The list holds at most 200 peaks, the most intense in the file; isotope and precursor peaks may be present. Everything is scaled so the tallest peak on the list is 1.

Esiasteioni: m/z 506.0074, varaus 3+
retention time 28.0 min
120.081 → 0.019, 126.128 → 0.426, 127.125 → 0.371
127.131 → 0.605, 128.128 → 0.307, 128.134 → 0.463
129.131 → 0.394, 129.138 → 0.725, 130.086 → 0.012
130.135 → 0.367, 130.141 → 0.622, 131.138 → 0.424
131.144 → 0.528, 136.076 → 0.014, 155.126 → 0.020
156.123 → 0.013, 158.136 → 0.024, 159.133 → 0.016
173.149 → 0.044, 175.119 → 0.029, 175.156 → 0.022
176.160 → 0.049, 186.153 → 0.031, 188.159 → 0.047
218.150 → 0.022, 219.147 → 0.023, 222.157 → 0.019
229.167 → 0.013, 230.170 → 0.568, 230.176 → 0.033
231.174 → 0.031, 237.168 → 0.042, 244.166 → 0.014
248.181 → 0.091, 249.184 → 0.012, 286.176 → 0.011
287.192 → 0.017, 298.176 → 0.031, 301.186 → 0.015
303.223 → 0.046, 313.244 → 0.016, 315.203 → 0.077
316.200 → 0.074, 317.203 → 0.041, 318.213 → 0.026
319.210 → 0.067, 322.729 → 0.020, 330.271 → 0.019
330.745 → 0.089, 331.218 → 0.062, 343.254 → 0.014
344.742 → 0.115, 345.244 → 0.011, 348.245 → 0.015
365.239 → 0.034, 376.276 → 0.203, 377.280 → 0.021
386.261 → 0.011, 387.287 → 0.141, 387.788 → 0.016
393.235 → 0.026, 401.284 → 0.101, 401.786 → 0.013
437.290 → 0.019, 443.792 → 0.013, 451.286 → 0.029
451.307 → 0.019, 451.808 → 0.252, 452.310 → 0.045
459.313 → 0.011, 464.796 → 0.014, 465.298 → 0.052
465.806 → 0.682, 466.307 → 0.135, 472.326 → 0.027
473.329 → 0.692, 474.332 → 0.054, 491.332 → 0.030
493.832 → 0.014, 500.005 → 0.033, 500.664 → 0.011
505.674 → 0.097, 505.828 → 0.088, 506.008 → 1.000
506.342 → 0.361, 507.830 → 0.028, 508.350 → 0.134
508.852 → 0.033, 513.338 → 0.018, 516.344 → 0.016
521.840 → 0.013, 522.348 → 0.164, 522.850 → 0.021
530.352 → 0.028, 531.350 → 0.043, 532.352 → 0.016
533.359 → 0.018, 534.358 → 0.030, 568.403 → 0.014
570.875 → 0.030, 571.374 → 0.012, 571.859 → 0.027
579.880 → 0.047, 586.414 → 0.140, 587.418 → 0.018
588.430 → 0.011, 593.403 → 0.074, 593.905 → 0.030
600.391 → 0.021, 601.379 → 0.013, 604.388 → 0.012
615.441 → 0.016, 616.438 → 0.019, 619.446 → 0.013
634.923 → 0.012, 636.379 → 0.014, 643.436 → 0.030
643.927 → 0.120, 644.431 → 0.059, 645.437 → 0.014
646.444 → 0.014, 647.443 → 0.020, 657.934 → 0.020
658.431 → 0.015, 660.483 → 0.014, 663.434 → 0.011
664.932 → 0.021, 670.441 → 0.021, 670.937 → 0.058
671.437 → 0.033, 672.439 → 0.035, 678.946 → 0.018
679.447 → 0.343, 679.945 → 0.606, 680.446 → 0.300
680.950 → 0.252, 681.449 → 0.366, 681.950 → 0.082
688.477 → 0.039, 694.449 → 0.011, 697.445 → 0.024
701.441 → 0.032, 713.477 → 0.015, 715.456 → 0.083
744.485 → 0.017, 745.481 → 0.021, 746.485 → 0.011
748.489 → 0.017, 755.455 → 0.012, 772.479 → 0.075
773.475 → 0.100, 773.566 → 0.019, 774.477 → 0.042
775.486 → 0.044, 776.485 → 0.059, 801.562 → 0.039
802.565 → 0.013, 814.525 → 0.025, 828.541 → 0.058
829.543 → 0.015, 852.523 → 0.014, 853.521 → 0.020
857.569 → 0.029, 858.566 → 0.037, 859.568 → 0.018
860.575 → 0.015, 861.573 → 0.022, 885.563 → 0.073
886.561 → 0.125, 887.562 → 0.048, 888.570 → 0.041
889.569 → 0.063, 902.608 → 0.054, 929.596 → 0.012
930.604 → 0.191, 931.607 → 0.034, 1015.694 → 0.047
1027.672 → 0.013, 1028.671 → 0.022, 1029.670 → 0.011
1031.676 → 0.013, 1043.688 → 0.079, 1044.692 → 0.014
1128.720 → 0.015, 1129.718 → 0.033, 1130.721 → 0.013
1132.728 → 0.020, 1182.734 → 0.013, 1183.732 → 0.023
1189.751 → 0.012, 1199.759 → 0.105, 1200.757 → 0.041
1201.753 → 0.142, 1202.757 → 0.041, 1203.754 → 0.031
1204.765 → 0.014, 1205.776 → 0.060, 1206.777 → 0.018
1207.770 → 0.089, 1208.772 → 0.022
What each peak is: [(376.276, "y1"), (473.329, "y2"), (237.168, "y2 2+"), (586.414, "y3"), (715.456, "y4"), (828.541, "y5"), (593.403, "y6 2+"), (331.218, "b1"), (688.477, "b2"), (344.742, "b2 2+"), (801.562, "b3"), (401.284, "b3 2+"), (930.604, "b4"), (465.806, "b4 2+"), (1043.688, "b5"), (522.348, "b5 2+"), (570.875, "b6 2+"), (568.403, "y3-H2O"), (697.445, "y4-H2O"), (513.338, "b5-H2O 2+"), (303.223, "a1"), (660.483, "a2"), (773.566, "a3"), (902.608, "a4"), (1015.694, "a5"), (500.005, "p-H2O 3+"), (506.008, "p 3+"), (600.391, "internal-K[TMT6plex]LE"), (713.477, "internal-K[TMT6plex]LEL"), (230.170, "whole tag"), (126.128, "reporter"), (127.125, "reporter"), (127.131, "reporter"), (128.128, "reporter"), (128.134, "reporter"), (129.131, "reporter"), (129.138, "reporter"), (130.135, "reporter"), (130.141, "reporter"), (131.138, "reporter"), (131.144, "reporter"), (231.174, "whole tag 13C"), (345.244, "b2 2+ 13C"), (377.280, "y1 13C"), (401.786, "b3 2+ 13C"), (466.307, "b4 2+ 13C"), (474.332, "y2 13C"), (506.342, "p 3+ 13C"), (522.850, "b5 2+ 13C"), (571.374, "b6 2+ 13C"), (587.418, "y3 13C"), (593.905, "y6 2+ 13C"), (802.565, "b3 13C"), (829.543, "y5 13C"), (931.607, "b4 13C"), (1044.692, "b5 13C")]
Match: [TMT6plex]-TK[TMT6plex]LELPK[TMT6plex]
Certainty: secure
Precursor error: -0.1 ppm | Bond coverage: 6 of 6 | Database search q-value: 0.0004 | From protein: Plasminogen receptor (KT) (Plgrkt, D4ACN8) | Measured neutral mass: 1515.000 Da | Order not fixed by the main ion series: none

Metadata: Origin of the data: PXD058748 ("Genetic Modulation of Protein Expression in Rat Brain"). Sample: Rattus norvegicus. Enzyme: trypsin. How were the spectra acquired? On Orbitrap Fusion, using HCD.